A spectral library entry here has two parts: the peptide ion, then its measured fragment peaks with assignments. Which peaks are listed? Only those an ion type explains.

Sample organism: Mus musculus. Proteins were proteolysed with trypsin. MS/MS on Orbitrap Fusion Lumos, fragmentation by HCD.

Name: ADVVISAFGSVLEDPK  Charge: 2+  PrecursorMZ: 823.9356
Peak: 120.080, Intensity: 30 (immonium F)
Peak: 129.101, Intensity: 19 (y1-H2O)
Peak: 147.112, Intensity: 11 (y1)
Peak: 171.148, Intensity: 8 (internal-VV-CO)
Peak: 185.164, Intensity: 9 (internal-VI-CO)
Peak: 187.071, Intensity: 8 (b2)
Peak: 199.143, Intensity: 8 (internal-VV)
Peak: 201.123, Intensity: 6 (internal-IS)
Peak: 213.158, Intensity: 9 (internal-VI)
Peak: 244.165, Intensity: 53 (y2)
Peak: 258.145, Intensity: 11 (a3)
Peak: 286.139, Intensity: 100 (b3)
Peak: 357.211, Intensity: 18 (a4)
Peak: 359.189, Intensity: 12 (y3)
Peak: 385.208, Intensity: 45 (b4)
Peak: 488.243, Intensity: 10 (y4)
Peak: 601.309, Intensity: 22 (y5)
Peak: 787.405, Intensity: 10 (y7)
Peak: 844.436, Intensity: 39 (y8)
Peak: 973.494, Intensity: 7 (y9-H2O)
Peak: 974.500, Intensity: 8 (y9-NH3)
Peak: 991.503, Intensity: 42 (y9)
Peak: 1062.534, Intensity: 23 (y10)
Peak: 1131.589, Intensity: 12 (y11-H2O)
Peak: 1132.598, Intensity: 12 (y11-H2O isotope)
Peak: 1149.573, Intensity: 73 (y11)
Peak: 1262.653, Intensity: 42 (y12)
Peak: 1361.727, Intensity: 8 (y13)
P(correct): 99%

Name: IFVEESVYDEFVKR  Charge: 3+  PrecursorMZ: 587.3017
Peak: 120.081, Intensity: 60 (immonium F)
Peak: 136.075, Intensity: 13 (immonium Y)
Peak: 159.113, Intensity: 8 (internal-SV-CO)
Peak: 175.119, Intensity: 19 (y1)
Peak: 187.108, Intensity: 4 (internal-SV)
Peak: 199.071, Intensity: 4 (internal-ES-H2O)
Peak: 201.123, Intensity: 24 (internal-VE-CO)
Peak: 217.083, Intensity: 4 (internal-ES)
Peak: 219.149, Intensity: 29 (internal-FV-CO)
Peak: 229.119, Intensity: 33 (internal-VE)
Peak: 231.098, Intensity: 7 (internal-EE-CO)
Peak: 233.165, Intensity: 89 (a2)
Peak: 241.082, Intensity: 6 (internal-EE-H2O)
Peak: 247.145, Intensity: 14 (internal-FV)
Peak: 259.093, Intensity: 12 (internal-EE)
Peak: 261.160, Intensity: 49 (b2)
Peak: 303.215, Intensity: 10 (y2)
Peak: 328.115, Intensity: 14 (internal-EES-H2O)
Peak: 346.126, Intensity: 8 (internal-EES)
Peak: 358.163, Intensity: 10 (internal-VEE)
Peak: 360.230, Intensity: 3 (b3)
Peak: 376.188, Intensity: 7 (internal-FVE)
Peak: 397.212, Intensity: 5 (y6++)
Peak: 402.284, Intensity: 9 (y3)
Peak: 445.196, Intensity: 9 (internal-VEES)
Peak: 478.748, Intensity: 13 (y7++)
Peak: 505.232, Intensity: 3 (internal-FVEE)
Peak: 528.282, Intensity: 5 (y8++)
Peak: 549.354, Intensity: 17 (y4)
Peak: 571.798, Intensity: 14 (y9++)
Peak: 627.314, Intensity: 10 (y10-H2O++)
Peak: 627.815, Intensity: 10 (y10-H2O++ isotope)
Peak: 636.319, Intensity: 13 (y10++)
Peak: 636.821, Intensity: 16 (y10++ isotope)
Peak: 678.395, Intensity: 33 (y5)
Peak: 691.835, Intensity: 14 (y11-H2O++)
Peak: 692.337, Intensity: 20 (y11-H2O++ isotope)
Peak: 700.841, Intensity: 19 (y11++)
Peak: 701.342, Intensity: 25 (y11++ isotope)
Peak: 750.375, Intensity: 21 (y12++)
Peak: 750.877, Intensity: 33 (y12++ isotope)
Peak: 793.422, Intensity: 49 (y6)
Peak: 823.909, Intensity: 7 (y13++)
Peak: 939.464, Intensity: 5 (y7-NH3)
Peak: 956.485, Intensity: 100 (y7)
Peak: 1055.552, Intensity: 23 (y8)
Peak: 1142.585, Intensity: 38 (y9)
Peak: 1253.611, Intensity: 4 (y10-H2O)
Peak: 1254.617, Intensity: 5 (y10-NH3)
Peak: 1271.620, Intensity: 25 (y10)
Peak: 1272.630, Intensity: 25 (y10 isotope)
Peak: 1383.654, Intensity: 4 (y11-NH3)
Peak: 1400.668, Intensity: 13 (y11)
Peak: 1401.669, Intensity: 17 (y11 isotope)
P(correct): 99%